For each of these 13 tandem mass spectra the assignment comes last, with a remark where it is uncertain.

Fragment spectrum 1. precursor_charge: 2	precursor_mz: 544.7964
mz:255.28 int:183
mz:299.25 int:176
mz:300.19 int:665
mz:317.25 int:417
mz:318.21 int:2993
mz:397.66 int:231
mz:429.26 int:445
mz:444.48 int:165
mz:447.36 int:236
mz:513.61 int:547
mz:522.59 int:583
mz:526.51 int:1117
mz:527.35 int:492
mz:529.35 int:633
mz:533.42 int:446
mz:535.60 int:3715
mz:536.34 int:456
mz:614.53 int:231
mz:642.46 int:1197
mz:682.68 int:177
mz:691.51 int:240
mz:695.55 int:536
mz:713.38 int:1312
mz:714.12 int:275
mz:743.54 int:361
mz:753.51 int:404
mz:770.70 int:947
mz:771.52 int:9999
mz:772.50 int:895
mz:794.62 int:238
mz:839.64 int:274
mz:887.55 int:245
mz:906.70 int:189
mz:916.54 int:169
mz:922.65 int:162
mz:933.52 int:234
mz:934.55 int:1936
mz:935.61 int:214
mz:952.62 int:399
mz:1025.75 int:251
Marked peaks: 318.21 y2, 447.36 y3, 529.35 b4, 642.46 b5, 771.52 b6, 934.55 b7, 300.19 y2-18, 429.26 y3-18, 753.51 b6-18, 916.54 b7-18, 614.53 a5, 743.54 a6, 535.60 parent-18^2, 772.50 b6 iso1, 935.61 b7 iso1
Best hit: R[Label:13C(6)15N(4)]FTNLEYK[Label:13C(6)15N(2)] - 99%
Precursor mass error: +0.1 ppm
Bond coverage: 4 of 7
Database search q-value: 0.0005
Organism: Staphylococcus aureus
Order not fixed by the main ion series: R1-N4

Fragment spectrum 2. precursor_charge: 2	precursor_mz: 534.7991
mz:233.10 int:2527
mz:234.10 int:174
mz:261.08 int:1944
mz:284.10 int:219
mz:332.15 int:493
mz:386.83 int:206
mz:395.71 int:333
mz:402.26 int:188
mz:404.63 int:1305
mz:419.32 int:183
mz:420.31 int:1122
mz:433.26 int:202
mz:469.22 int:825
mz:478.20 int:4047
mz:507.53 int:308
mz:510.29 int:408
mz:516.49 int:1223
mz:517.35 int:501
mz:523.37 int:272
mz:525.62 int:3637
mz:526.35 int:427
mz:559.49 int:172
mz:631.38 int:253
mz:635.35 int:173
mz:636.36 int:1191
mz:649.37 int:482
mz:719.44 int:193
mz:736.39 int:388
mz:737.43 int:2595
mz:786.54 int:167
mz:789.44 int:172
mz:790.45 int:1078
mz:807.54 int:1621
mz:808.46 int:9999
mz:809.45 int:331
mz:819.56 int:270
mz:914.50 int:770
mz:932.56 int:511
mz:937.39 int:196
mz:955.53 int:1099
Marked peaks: 284.10 y2, 420.31 y3, 636.36 y5, 737.43 y6, 808.46 y7, 404.63 y7^2, 955.53 y8, 478.20 y8^2, 261.08 b2, 332.15 b3, 433.26 b4, 649.37 b6, 914.50 b8, 402.26 y3-18, 719.44 y6-18, 790.45 y7-18, 395.71 y7-18^2, 469.22 y8-18^2, 631.38 b6-18, 233.10 a2, 525.62 parent-18^2, 809.45 y7 iso1
Best hit: IFATTDK[Label:13C(6)15N(2)]EK[Label:13C(6)15N(2)] - 99%
Precursor mass error: +0.3 ppm
Bond coverage: 7 of 8
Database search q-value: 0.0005
Organism: Staphylococcus aureus
Order not fixed by the main ion series: T5-D6

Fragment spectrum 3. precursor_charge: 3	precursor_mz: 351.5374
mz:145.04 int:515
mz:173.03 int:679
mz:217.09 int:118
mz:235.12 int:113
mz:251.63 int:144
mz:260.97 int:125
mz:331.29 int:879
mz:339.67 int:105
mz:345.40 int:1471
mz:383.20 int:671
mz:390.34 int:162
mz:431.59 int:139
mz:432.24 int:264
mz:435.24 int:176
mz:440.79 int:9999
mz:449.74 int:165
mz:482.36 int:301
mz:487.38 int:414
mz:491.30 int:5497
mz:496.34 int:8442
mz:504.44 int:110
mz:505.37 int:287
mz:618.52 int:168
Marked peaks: 505.37 y4, 383.20 y6^2, 440.79 y7^2, 491.30 y8^2, 173.03 b2, 435.24 b4, 487.38 y4-18, 482.36 y8-18^2, 145.04 a2, 345.40 parent-18^3
Best hit: ATDFIDK[Label:13C(6)15N(2)]VK[Label:13C(6)15N(2)] - 99%
Precursor mass error: +1.8 ppm
Bond coverage: 5 of 8
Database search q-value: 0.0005
Organism: Staphylococcus aureus
Order not fixed by the main ion series: D6-K9

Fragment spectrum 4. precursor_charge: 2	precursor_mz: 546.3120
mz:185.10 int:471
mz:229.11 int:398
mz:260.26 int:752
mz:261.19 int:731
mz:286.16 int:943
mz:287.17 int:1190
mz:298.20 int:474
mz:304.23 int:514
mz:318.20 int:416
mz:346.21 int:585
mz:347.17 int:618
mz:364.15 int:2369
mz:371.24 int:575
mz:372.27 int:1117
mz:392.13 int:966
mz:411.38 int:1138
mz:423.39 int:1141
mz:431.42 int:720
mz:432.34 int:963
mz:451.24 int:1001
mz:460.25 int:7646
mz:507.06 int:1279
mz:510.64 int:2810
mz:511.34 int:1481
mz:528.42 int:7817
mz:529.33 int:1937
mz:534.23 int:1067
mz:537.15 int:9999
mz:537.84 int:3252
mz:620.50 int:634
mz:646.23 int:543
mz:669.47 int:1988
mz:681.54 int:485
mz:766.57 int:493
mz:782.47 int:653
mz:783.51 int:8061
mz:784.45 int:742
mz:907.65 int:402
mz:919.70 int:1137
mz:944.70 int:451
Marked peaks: 185.10 y1, 298.20 y2, 411.38 y3, 669.47 y5, 783.51 y6, 919.70 y7, 460.25 y7^2, 423.39 b4, 681.54 b6, 907.65 b8, 537.15 parent-18^2, 784.45 y6 iso1
Best hit: ATK[Label:13C(6)15N(2)]NEEILR[Label:13C(6)15N(4)] - 99%
Precursor mass error: -0.6 ppm
Bond coverage: 6 of 8
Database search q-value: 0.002
Organism: Staphylococcus aureus
Order not fixed by the main ion series: A1-T2

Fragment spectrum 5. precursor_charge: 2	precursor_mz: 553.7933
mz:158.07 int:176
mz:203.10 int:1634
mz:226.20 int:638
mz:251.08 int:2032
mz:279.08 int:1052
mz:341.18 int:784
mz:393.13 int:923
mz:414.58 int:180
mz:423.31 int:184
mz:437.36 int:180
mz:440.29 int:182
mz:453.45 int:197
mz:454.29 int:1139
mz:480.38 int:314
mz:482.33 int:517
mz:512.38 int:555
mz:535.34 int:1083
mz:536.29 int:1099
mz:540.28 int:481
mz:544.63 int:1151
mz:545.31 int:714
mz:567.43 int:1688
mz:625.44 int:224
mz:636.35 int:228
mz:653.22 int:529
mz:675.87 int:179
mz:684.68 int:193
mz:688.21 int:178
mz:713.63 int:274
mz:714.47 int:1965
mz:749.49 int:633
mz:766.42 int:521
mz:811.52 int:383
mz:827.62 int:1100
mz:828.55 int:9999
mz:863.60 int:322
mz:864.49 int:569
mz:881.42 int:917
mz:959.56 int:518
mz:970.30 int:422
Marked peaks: 226.20 y2, 341.18 y3, 454.29 y4, 567.43 y5, 714.47 y6, 828.55 y7, 959.56 y8, 480.38 y8^2, 279.08 b2, 393.13 b3, 540.28 b4, 653.22 b5, 766.42 b6, 881.42 b7, 811.52 y7-17, 636.35 b5-17, 749.49 b6-17, 864.49 b7-17, 251.08 a2, 625.44 a5, 544.63 parent-18^2
Best hit: FMNFLLDAK[Label:13C(6)15N(2)] - 99%
Precursor mass error: -0.1 ppm
Bond coverage: 7 of 8
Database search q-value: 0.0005
Organism: Staphylococcus aureus
Order not fixed by the main ion series: A8-K9

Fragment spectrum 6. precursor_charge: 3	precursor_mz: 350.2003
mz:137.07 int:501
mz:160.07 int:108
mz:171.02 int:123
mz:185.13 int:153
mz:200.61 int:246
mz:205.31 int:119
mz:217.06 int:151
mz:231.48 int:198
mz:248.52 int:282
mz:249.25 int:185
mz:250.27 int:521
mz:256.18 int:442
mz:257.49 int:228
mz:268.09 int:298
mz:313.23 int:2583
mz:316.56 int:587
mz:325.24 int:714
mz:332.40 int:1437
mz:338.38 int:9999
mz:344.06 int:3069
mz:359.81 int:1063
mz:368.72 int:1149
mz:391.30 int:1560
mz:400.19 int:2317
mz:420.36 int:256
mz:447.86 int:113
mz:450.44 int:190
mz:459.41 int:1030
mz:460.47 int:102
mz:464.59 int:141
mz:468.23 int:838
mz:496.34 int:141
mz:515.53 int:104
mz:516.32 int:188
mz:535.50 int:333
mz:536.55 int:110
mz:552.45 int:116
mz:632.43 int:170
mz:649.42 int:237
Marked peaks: 256.18 y2, 313.23 y3, 200.61 y4^2, 468.23 y9^2, 250.27 b2, 420.36 b4, 535.50 b5, 268.09 b5^2, 649.42 b6, 325.24 b6^2, 368.72 b7^2, 391.30 y8-18^2, 459.41 y9-18^2, 359.81 b7-18^2, 400.19 y4 or y8^2, 344.06 parent-18^3, 536.55 b5 iso1
Best hit: LK[Label:13C(6)15N(2)]VADNSGAR[Label:13C(6)15N(4)] - 99%
Precursor mass error: -0.1 ppm
Bond coverage: 7 of 9
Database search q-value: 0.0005
Organism: Staphylococcus aureus
Order not fixed by the main ion series: V3-A4, A9-R10

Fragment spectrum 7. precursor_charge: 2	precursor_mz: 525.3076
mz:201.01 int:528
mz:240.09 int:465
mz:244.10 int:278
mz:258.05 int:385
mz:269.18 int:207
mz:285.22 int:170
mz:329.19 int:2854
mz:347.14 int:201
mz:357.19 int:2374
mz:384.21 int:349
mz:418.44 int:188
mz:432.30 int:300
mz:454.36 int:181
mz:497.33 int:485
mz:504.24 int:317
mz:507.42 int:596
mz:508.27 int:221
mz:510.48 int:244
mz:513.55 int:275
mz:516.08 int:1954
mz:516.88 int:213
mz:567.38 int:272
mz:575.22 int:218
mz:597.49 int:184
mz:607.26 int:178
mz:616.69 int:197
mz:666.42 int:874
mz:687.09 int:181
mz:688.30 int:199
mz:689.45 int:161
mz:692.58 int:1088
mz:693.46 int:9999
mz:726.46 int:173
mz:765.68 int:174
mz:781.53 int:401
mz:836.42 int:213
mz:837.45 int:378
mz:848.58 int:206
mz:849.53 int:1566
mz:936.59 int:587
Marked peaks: 269.18 y2, 384.21 y3, 693.46 y6, 347.14 y6^2, 849.53 y8, 936.59 y9, 201.01 b2, 258.05 b3, 357.19 b4, 454.36 b5, 567.38 b6, 666.42 b7, 781.53 b8, 240.09 b3-18, 329.19 a4, 516.08 parent-18^2
Best hit: ISGVPIVDNK[Label:13C(6)15N(2)] - 99%
Precursor mass error: -0.2 ppm
Bond coverage: 8 of 9
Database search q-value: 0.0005
Organism: Staphylococcus aureus
Order not fixed by the main ion series: N9-K10

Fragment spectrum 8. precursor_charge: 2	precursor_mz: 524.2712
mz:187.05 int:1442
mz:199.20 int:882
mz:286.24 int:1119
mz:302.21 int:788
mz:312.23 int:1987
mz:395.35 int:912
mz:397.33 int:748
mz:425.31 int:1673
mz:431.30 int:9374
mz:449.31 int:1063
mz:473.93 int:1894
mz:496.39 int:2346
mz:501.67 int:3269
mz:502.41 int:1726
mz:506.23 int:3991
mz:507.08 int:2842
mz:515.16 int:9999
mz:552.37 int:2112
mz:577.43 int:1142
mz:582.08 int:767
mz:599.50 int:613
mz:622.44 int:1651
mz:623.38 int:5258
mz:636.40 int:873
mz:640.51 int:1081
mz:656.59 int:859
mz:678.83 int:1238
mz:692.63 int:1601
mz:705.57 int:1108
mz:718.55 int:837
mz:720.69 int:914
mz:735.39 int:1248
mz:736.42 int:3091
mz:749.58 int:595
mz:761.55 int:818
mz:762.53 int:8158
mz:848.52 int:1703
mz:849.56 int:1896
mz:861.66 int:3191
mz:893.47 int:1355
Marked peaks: 302.21 y2, 449.31 y3, 577.43 y4, 705.57 y5, 762.53 y6, 861.66 y7, 187.05 b2, 286.24 b3, 599.50 b6, 893.47 b8, 431.30 y3-18 or y7^2, 515.16 parent-18^2
Best hit: GEVGQQFFK[Label:13C(6)15N(2)] - 99%
Precursor mass error: +0.2 ppm
Bond coverage: 7 of 8
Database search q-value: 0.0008
Organism: Staphylococcus aureus
Order not fixed by the main ion series: G1-E2

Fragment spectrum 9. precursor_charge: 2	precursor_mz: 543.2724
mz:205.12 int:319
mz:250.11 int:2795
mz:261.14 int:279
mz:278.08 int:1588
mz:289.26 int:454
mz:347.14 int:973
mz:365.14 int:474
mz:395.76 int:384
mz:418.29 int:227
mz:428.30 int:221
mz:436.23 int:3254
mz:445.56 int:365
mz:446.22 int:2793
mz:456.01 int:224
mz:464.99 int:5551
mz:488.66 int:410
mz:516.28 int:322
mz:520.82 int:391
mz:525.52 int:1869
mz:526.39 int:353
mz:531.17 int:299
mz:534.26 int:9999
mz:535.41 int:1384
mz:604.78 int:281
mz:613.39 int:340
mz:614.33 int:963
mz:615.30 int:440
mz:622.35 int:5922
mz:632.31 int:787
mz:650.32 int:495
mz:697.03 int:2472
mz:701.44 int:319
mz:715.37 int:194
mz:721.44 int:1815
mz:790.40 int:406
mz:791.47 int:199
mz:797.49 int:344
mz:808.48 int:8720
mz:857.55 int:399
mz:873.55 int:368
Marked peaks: 289.26 y2, 436.23 y3, 622.35 y5, 721.44 y6, 808.48 y7, 278.08 b2, 365.14 b3, 650.32 b6, 797.49 b7, 418.29 y3-18, 790.40 y7-18, 261.14 b2-17, 347.14 b3-18, 446.22 b4-18, 632.31 b6-18, 250.11 a2, 534.26 parent-18^2
Best hit: [Carbamidomethyl]-GYSVSVFNR - 50%; else other - 50%

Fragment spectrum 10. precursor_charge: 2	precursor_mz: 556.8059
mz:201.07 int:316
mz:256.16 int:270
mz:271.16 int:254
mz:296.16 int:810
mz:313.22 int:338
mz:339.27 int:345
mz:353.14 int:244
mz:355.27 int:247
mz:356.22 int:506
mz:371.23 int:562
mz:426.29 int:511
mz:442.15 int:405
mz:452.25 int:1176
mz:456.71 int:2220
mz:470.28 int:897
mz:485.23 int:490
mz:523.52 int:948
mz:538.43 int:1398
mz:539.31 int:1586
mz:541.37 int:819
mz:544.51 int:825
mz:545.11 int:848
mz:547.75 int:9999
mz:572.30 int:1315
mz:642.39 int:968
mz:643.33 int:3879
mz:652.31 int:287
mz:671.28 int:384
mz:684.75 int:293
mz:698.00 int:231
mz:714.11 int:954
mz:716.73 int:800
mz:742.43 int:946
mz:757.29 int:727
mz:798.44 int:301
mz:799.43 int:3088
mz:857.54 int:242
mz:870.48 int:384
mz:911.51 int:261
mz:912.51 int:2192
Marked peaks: 256.16 y2, 485.23 y4, 572.30 y5, 643.33 y6, 799.43 y8, 912.51 y9, 456.71 y9^2, 201.07 b2, 470.28 b5, 541.37 b6, 857.54 b9, 313.22 y6-18^2, 296.16 b3-18, 452.25 b5-18, 742.43 y7 or b8, 547.75 parent-18^2
Best hit: VTIGVASNDTK[Label:13C(6)15N(2)] - 99%
Precursor mass error: +0.7 ppm
Bond coverage: 6 of 10
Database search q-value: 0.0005
Organism: Staphylococcus aureus
Order not fixed by the main ion series: V1-T2, G4-V5, N8-D9, T10-K11

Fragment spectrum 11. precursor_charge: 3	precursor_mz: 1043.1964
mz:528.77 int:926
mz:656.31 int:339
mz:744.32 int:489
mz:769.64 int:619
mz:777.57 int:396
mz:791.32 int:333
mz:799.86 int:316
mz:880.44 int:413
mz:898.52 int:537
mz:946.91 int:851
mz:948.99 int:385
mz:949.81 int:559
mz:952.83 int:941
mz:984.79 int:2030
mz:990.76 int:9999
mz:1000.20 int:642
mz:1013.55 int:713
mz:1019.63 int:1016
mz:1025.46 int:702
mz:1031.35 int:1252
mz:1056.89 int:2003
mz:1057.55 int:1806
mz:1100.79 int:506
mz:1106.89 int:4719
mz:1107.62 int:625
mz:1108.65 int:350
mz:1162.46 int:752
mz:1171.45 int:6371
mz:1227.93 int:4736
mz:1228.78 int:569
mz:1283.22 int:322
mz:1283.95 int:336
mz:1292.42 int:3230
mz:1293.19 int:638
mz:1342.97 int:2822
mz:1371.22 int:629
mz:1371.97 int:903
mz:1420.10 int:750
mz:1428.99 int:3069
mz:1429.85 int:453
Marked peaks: 528.77 y9^2, 949.81 y17^2, 1000.20 y18^2, 1057.55 y19^2, 1106.89 y20^2, 1171.45 y21^2, 1227.93 y22^2, 1292.42 y23^2, 1342.97 y24^2, 1371.97 y25^2, 1428.99 y26^2, 952.83 y26^3, 990.76 y27^3, 1019.63 y28^3, 946.91 y26-18^3
Best hit: ASLNGTELEVDTTEIQN[Deamidated]AALPNNKVESLR - 35%; else ASLN[Deamidated]GTELEVDTTEIQNAALPNNKVESLR - 25%; else ASLNGTELEVDTTEIQ[Deamidated]NAALPNNKVESLR - 25%; else other - 15%
Localization is not certain.
Organism: Staphylococcus aureus

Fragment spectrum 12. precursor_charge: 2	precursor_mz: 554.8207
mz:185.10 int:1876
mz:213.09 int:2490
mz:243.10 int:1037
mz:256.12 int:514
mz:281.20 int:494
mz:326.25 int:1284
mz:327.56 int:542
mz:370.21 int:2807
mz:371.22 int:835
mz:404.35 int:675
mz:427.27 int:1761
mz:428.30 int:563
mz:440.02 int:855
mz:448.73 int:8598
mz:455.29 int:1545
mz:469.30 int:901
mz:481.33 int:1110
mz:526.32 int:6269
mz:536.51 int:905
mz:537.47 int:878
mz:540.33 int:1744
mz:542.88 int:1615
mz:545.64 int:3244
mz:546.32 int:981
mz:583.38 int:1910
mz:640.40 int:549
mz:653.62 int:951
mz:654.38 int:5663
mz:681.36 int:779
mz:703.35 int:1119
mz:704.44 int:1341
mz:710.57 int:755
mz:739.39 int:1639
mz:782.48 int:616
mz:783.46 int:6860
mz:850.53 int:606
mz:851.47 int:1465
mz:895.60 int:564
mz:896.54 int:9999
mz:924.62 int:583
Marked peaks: 185.10 y1, 256.12 y2, 370.21 y3, 469.30 y4, 526.32 y5, 654.38 y6, 327.56 y6^2, 783.46 y7, 896.54 y8, 448.73 y8^2, 213.09 b2, 326.25 b3, 455.29 b4, 583.38 b5, 640.40 b6, 739.39 b7, 924.62 b9, 427.27 a4, 545.64 parent-18^2, 371.22 y3 iso1
Best hit: LVIEQGVNAR[Label:13C(6)15N(4)] - 99%
Precursor mass error: -0.7 ppm
Bond coverage: 8 of 9
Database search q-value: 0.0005
Organism: Staphylococcus aureus
Order not fixed by the main ion series: L1-V2

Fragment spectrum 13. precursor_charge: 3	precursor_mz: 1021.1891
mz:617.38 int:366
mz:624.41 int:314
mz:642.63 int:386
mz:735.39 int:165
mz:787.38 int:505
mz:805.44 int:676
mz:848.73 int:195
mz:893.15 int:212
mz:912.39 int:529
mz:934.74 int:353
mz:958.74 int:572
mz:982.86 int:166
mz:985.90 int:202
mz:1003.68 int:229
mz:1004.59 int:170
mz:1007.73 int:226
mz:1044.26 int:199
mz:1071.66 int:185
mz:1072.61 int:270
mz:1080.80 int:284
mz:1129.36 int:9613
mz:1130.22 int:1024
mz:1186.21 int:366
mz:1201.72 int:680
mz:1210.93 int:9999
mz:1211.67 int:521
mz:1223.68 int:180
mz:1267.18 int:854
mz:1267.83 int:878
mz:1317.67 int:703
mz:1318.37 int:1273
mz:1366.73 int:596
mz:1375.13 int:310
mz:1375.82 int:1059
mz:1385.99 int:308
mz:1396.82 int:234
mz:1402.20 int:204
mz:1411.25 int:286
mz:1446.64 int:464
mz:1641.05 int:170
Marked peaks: 617.38 y5, 1071.66 y9, 1080.80 y18^2, 1129.36 y19^2, 1210.93 y20^2, 1267.18 y21^2, 1317.67 y22^2, 1375.13 y23^2, 1446.64 y25^2, 805.44 b8, 1201.72 y20-18^2, 624.41 b7-18, 787.38 b8-18
Best hit: VAAADTIYPFTQAENVWLPNKN[Deamidated]DIIEK - 45%; else VAAADTIYPFTQAENVWLPN[Deamidated]KNDIIEK - 40%; else other - 15%
Localization is not certain.

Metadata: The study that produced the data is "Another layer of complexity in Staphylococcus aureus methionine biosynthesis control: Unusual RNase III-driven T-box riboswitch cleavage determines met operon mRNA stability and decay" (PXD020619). The sample was sourced from Staphylococcus aureus subsp. aureus str. Newman. Peptides were generated by digestion with trypsin. Fragment tolerance: 0.5 m/z.